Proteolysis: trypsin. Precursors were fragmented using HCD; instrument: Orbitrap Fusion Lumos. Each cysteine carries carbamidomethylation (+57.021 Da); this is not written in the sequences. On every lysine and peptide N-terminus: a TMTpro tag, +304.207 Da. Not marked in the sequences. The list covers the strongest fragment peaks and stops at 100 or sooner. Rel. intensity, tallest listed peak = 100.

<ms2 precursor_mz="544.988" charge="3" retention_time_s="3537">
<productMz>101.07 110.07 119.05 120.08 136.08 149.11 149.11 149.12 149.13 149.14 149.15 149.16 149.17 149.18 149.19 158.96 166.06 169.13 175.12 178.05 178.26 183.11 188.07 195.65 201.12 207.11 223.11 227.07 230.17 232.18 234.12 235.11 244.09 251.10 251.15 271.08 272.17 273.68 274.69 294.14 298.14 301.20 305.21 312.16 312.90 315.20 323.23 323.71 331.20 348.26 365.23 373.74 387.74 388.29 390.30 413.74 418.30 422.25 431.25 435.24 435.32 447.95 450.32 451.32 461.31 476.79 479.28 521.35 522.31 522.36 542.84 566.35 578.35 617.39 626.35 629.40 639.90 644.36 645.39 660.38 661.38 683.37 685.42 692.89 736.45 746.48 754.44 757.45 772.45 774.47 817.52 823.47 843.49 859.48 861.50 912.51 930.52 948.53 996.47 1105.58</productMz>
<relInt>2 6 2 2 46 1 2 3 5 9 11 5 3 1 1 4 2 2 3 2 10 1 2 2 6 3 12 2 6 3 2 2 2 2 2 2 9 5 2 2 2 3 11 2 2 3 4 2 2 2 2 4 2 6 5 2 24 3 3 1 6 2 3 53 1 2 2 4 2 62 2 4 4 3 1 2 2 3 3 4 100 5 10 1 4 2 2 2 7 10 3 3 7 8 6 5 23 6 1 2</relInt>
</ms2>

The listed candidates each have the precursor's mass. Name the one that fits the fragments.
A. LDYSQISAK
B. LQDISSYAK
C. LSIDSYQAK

B. Matched b and y fragment ions: 3 for A, 10 for B and 3 for C.

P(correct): 99%
Assignments:
661.38	b3
522.36	y2
451.32	y1
136.08	imm(Y)
418.30	b1
930.52	b6-H2O
223.11	int SY-CO
305.21	whole tag
774.47	b4
685.42	y3
859.48	y5
843.49	b5-H2O
772.45	y4
861.50	b5
948.53	b6
201.12	int IS
390.30	a1
207.11	int YA-CO
644.36	b3-NH3
235.11	int YA
244.09	int QD
251.10	int SY
754.44	y4-H2O
746.48	a4
101.07	imm(Q)
183.11	int IS-H2O